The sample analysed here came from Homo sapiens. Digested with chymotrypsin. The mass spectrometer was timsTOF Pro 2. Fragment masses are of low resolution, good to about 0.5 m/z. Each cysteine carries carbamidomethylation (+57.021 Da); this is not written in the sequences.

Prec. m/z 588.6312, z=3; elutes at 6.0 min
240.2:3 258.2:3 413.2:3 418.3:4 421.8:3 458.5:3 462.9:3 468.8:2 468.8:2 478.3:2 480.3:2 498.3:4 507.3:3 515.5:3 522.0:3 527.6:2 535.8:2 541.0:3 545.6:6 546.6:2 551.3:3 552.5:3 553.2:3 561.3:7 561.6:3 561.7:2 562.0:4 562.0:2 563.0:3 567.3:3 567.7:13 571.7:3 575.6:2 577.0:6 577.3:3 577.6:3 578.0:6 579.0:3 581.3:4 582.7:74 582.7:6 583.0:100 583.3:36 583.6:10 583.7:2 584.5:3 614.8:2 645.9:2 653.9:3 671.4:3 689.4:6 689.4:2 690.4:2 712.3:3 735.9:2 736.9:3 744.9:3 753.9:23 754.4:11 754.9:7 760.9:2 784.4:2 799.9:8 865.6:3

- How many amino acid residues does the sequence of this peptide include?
  Length: 14 residues.

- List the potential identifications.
  EKEAKQQEEKIEKM(+15.99)
P(correct): 0.99

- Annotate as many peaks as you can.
  753.9 = y12(2+); 258.2 = b2; 583.0 = precursor-H2O(3+)